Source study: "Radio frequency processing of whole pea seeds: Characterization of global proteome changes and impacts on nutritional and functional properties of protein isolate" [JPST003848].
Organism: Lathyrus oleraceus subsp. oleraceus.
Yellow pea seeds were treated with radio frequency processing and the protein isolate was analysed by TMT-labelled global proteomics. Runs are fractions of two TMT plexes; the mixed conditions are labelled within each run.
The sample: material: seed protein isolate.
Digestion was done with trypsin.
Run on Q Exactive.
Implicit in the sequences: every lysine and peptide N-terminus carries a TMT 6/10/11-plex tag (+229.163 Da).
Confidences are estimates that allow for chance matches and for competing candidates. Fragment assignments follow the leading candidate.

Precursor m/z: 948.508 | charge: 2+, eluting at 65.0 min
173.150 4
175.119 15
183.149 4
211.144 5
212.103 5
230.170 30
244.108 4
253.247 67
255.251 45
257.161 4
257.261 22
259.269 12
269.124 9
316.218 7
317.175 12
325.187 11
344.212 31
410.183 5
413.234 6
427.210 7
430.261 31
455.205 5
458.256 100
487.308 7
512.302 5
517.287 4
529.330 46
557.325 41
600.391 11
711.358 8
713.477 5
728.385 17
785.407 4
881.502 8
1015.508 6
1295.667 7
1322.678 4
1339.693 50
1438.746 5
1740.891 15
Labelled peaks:
m/z 175.119: y1 +R
m/z 517.287: y4 +GWV
m/z 728.385: y6 +PN
m/z 1015.508: y8 +WT
m/z 1339.693: y11 +PLN
m/z 1438.746: y12 +V
m/z 344.212: b1 +N
m/z 458.256: b2 +N
m/z 557.325: b3 +V
m/z 881.502: b6 +PLN
m/z 257.161: y2-NH3
m/z 711.358: y6-NH3
m/z 316.218: a1
m/z 430.261: a2
m/z 529.330: a3
m/z 183.149: PL-CO internal
m/z 211.144: PL internal
m/z 212.103: PN internal
m/z 244.108: GW internal
m/z 269.124: PNG internal
m/z 325.187: PLN internal
m/z 455.205: PNGW internal
m/z 230.170: whole tag
Best match: NNVPLNWTPNGWVR 0.99
Mods: only the fixed ones; Theoretical neutral mass: 1895.0005 Da; Share of listed intensity explained: 65%; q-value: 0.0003; Source protein: CBM20 domain-containing protein (KIW84_066600, A0A9D4WIK2); Protein positions: 100-113; Measured neutral mass: 1895.001 Da; Order taken from the database: P4-N6, W7-T8, P9-N10, G11-V13